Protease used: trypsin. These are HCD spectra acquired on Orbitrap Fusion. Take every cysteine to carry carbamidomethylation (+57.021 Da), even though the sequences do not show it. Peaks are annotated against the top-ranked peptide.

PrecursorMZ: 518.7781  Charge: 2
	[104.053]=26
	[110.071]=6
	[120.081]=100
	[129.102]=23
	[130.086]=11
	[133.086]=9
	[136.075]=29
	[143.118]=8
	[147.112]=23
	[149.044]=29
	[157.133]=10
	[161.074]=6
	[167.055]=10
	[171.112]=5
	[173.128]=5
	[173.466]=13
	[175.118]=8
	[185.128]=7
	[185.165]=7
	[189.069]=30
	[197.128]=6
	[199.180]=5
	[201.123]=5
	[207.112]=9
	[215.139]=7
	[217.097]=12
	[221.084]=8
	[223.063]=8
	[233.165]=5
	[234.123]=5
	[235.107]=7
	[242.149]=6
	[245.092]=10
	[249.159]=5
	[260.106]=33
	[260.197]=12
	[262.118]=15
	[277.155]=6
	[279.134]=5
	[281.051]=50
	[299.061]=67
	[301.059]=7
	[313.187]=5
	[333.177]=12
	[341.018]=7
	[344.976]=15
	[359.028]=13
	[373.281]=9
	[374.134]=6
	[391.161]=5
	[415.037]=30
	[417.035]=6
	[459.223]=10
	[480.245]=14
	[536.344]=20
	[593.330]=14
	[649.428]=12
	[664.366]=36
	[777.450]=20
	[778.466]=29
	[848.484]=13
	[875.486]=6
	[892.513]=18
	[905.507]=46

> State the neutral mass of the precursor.
By the relation M = (m/z − 1.00728) × 2, M is 1035.542 Da.

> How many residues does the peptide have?
10 residues.

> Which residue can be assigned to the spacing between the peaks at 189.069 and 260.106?
The gap equals 71.037 and corresponds to alanine (A), which has a residue mass of 71.037.

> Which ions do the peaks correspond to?
y1 +K 147.112
y3 +GE 333.177
y4 +F 480.245
y5 +L 593.330
y6 +A 664.366
y7 +L 777.450
y8 +A 848.484
y9 +G 905.507
b2 +MG 189.069
b3 +A 260.106
y1-H2O 129.102
y1-NH3 130.086
a2 161.074
int(GAL) 242.149
int(GALA) 313.187
Imm-M 104.053
Imm-F 120.081

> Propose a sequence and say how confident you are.
1) MGALALFGEK 99%

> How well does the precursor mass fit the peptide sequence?
Compared with the calculated m/z (518.7784), the error amounts to -0.6 ppm.